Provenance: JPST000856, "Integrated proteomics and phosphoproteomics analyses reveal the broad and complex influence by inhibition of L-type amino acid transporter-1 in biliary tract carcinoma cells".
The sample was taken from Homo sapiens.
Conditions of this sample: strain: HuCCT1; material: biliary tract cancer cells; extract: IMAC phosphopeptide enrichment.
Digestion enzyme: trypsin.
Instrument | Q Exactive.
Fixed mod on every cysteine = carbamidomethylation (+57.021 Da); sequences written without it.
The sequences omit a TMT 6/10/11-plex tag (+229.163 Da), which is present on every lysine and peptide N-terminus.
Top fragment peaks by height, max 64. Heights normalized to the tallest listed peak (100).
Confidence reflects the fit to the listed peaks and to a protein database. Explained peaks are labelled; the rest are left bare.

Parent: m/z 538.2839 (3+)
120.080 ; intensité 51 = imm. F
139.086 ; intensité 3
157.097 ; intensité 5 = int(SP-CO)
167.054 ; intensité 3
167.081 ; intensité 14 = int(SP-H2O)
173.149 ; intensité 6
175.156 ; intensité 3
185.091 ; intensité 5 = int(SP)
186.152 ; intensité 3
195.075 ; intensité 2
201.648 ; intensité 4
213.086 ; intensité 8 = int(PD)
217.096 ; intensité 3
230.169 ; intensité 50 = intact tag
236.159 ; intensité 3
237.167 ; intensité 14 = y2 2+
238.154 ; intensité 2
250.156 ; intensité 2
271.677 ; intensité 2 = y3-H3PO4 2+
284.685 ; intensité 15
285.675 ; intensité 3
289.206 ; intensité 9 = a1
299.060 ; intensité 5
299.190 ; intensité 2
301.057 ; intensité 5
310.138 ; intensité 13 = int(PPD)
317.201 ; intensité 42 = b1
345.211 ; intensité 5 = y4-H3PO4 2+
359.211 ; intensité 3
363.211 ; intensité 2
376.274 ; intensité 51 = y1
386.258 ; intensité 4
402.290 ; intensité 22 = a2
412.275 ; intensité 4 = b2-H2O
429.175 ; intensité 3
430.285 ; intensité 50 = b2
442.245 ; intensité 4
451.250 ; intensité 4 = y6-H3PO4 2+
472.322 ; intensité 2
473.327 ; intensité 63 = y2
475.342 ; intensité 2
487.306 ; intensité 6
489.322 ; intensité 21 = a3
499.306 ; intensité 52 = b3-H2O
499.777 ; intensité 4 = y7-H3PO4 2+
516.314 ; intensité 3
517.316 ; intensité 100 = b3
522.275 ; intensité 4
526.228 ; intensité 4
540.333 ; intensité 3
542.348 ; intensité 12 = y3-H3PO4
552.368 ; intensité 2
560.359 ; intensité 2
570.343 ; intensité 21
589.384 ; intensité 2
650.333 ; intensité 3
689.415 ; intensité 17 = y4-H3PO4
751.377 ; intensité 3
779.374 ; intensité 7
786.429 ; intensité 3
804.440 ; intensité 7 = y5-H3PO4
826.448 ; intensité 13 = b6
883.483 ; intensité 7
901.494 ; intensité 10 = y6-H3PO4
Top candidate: SISPPDFS[Phospho]PK
ID confidence: 0.99
Mods: phosphorylation on S8; Molecular formula: C65[13C]8H116N13[15N]2O23P; Calculated mass: 1611.8315 Da; Mass error: -1.0 ppm; Share of listed intensity explained: 80%; Bond coverage: 6 of 9; Protein: Microtubule-associated protein 1B (MAP1B, P46821); Location: 1618-1627; Neutral mass: 1611.830 Da; Cleavage: one end was not made by the enzyme; Order taken from the database: P4-D6, F7-S8